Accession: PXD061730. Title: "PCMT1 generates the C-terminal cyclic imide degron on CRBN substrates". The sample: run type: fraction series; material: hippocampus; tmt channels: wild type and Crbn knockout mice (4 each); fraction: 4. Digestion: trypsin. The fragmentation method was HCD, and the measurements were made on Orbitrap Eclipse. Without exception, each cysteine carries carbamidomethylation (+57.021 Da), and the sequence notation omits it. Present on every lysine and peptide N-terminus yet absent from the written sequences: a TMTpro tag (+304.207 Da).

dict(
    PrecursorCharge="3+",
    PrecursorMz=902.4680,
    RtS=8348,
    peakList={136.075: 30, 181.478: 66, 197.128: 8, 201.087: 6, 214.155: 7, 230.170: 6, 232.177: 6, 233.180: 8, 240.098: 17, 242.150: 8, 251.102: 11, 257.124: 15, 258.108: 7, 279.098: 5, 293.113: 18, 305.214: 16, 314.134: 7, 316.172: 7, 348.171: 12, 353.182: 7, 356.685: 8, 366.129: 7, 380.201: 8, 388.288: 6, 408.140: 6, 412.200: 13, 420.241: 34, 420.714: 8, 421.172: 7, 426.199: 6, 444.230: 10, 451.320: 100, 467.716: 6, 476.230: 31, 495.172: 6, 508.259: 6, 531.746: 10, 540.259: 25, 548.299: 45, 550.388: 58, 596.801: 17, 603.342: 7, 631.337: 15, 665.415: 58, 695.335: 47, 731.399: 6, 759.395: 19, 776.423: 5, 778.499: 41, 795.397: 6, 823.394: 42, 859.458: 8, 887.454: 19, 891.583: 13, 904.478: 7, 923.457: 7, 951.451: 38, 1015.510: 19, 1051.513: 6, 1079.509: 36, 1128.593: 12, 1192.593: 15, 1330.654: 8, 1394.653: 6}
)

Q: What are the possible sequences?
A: {"DQM[+15.9949]QQQLSDYEQLLDVK": "99%"}

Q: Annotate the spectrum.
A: y1 = 451.320; y2 = 550.388; y3 = 665.415; b3 = 695.335; b2 = 548.299; b4 = 823.394; y4 = 778.499; b5 = 951.451; b6 = 1079.509; b1 = 420.241; imm. Y = 136.075; b6-CH4SO = 1015.510; b5-CH4SO = 887.454; b4-CH4SO = 759.395; YE internal = 293.113; EQ-H2O internal = 240.098; cleaved tag = 305.214; b3-CH4SO = 631.337; b7 = 1192.593; QQ internal = 257.124; y5 = 891.583; b7-CH4SO = 1128.593; DY-CO internal = 251.102; QL internal = 242.150; b9-CH4SO = 1330.654; QL-CO internal = 214.155; SDY internal = 366.129; EQ internal = 258.108; a5 = 923.457; YEQ internal = 421.172; a4 = 795.397; DYE internal = 408.140; b9 = 1394.653; a6 = 1051.513; SDYE internal = 495.172; DY internal = 279.098

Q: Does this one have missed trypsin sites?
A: Missed cleavages: none.

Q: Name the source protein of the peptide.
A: Lamin-B1 (Lmnb1, P14733, Mus musculus), residues 352 to 368.

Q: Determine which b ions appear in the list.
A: b1, b2, b3, b4, b5, b6, b7 and b9.

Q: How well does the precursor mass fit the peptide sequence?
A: From the calculated m/z, 902.4698, an error of -2.0 ppm follows.